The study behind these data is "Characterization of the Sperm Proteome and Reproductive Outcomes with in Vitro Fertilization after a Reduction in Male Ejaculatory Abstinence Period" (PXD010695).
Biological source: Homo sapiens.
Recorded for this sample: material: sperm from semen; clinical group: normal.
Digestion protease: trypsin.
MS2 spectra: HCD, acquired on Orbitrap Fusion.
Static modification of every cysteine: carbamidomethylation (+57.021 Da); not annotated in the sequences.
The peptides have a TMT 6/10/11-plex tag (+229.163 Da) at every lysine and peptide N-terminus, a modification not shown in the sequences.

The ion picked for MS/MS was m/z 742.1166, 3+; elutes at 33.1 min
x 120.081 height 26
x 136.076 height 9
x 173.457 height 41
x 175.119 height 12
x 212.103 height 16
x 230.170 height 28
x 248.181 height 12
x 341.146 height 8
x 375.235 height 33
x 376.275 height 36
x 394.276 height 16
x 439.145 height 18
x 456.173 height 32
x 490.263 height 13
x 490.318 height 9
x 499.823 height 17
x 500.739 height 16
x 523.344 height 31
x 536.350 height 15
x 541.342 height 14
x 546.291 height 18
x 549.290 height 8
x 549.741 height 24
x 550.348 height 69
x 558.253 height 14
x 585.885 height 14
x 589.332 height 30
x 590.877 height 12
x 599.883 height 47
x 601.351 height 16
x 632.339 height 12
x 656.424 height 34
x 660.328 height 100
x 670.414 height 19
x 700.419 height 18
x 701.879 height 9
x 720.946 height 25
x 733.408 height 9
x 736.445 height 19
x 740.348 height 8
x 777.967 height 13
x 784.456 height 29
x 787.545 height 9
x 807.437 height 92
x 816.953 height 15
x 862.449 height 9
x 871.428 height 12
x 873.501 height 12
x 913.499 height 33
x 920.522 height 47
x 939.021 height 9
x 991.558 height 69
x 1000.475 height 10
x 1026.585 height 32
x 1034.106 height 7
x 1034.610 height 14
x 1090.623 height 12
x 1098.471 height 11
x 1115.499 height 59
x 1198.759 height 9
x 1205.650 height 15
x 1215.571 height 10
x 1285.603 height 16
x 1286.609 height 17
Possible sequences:
1. KVTPNTVLENFFK | 99%
PTMs: only the fixed ones | Molecular formula: C96[13C]12H173N20[15N]3O26 | Theoretical neutral mass: 2223.3236 Da | Matched intensity: 35% | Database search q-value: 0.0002 | Protein match: Ceramide synthase 3 (CERS3, Q8IU89) | Species: Homo sapiens | Residues the ladder does not order: K1-T3, P4-N5
Annotation:
x 120.081 height 26 ion Imm-F
x 136.076 height 9 ion n/a
x 173.457 height 41 ion n/a
x 175.119 height 12 ion n/a
x 212.103 height 16 ion n/a
x 230.170 height 28 ion cleaved tag
x 248.181 height 12 ion n/a
x 341.146 height 8 ion n/a
x 375.235 height 33 ion n/a
x 376.275 height 36 ion y1
x 394.276 height 16 ion b3^2
x 439.145 height 18 ion n/a
x 456.173 height 32 ion n/a
x 490.263 height 13 ion n/a
x 490.318 height 9 ion n/a
x 499.823 height 17 ion b5^2
x 500.739 height 16 ion n/a
x 523.344 height 31 ion y2
x 536.350 height 15 ion n/a
x 541.342 height 14 ion b6-H2O^2
x 546.291 height 18 ion n/a
x 549.290 height 8 ion n/a
x 549.741 height 24 ion n/a
x 550.348 height 69 ion b6^2
x 558.253 height 14 ion n/a
x 585.885 height 14 ion n/a
x 589.332 height 30 ion n/a
x 590.877 height 12 ion b7-H2O^2
x 599.883 height 47 ion b7^2
x 601.351 height 16 ion n/a
x 632.339 height 12 ion n/a
x 656.424 height 34 ion b8^2
x 660.328 height 100 ion n/a
x 670.414 height 19 ion y3
x 700.419 height 18 ion n/a
x 701.879 height 9 ion n/a
x 720.946 height 25 ion b9^2
x 733.408 height 9 ion n/a
x 736.445 height 19 ion prec-NH3^3
x 740.348 height 8 ion n/a
x 777.967 height 13 ion b10^2
x 784.456 height 29 ion y4
x 787.545 height 9 ion b3
x 807.437 height 92 ion n/a
x 816.953 height 15 ion n/a
x 862.449 height 9 ion n/a
x 871.428 height 12 ion n/a
x 873.501 height 12 ion n/a
x 913.499 height 33 ion y5
x 920.522 height 47 ion n/a
x 939.021 height 9 ion n/a
x 991.558 height 69 ion n/a
x 1000.475 height 10 ion n/a
x 1026.585 height 32 ion y6
x 1034.106 height 7 ion n/a
x 1034.610 height 14 ion n/a
x 1090.623 height 12 ion n/a
x 1098.471 height 11 ion n/a
x 1115.499 height 59 ion n/a
x 1198.759 height 9 ion b7
x 1205.650 height 15 ion n/a
x 1215.571 height 10 ion n/a
x 1285.603 height 16 ion n/a
x 1286.609 height 17 ion n/a